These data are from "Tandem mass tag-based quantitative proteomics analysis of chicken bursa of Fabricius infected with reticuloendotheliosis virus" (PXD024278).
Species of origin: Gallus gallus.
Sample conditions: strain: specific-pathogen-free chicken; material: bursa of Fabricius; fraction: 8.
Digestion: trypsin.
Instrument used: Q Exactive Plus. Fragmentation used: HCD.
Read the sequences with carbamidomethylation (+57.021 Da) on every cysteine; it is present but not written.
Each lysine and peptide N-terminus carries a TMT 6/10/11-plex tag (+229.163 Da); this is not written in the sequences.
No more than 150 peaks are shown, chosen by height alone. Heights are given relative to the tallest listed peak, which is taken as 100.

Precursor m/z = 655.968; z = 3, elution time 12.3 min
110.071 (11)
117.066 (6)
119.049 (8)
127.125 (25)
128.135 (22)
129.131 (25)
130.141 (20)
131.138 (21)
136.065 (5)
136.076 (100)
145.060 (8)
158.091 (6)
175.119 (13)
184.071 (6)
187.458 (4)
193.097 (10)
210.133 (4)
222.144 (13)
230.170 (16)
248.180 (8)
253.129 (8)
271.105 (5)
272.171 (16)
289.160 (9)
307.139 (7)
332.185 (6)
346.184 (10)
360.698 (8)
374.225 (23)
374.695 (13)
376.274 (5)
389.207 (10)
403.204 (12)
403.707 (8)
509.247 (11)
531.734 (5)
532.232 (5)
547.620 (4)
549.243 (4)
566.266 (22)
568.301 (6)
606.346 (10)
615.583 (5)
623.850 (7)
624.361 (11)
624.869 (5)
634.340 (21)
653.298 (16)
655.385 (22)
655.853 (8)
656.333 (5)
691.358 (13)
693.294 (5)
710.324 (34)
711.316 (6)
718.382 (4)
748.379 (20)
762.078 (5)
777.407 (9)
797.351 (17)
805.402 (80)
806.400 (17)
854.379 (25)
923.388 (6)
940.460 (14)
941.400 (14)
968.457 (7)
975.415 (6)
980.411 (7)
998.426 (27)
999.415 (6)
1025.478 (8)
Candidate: GSPYGGGYGSGSGSGGYGGR
Estimated probability: 99%
Other possibilities: none close
Formula: C80[13C]4H121N24[15N]O30
Share of listed intensity explained: 69%
Cleavages seen: 15 of 19
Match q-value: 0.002
Protein: Heteroous nuclear ribonucleoprotein A3 (HNRNPA3, A0A1D5PXH1)
Taxon: Gallus gallus
Termini: one end was not made by the enzyme
Residues the ladder does not order: G1-S2, P3-Y4, G16-Y17
Explained peaks:
175.119,y1+
289.160,y3+
509.247,y5+
566.266,y6+
653.298,y7+
710.324,y8+
797.351,y9+
854.379,y10+
941.400,y11+
998.426,y12+
374.225,b2+
634.340,b4+
691.358,b5+
748.379,b6+
805.402,b7+
968.457,b8+
1025.478,b9+
158.091,y1-NH3+
549.243,y6-NH3+
693.294,y8-NH3+
923.388,y11-H2O+
980.411,y12-H2O+
606.346,a4+
777.407,a7+
117.066,internal GS-CO
145.060,internal GS
136.076,imm. Y
230.170,whole tag
127.125,tag reporter
128.135,tag reporter
129.131,tag reporter
130.141,tag reporter
131.138,tag reporter
806.400,b7+ iso1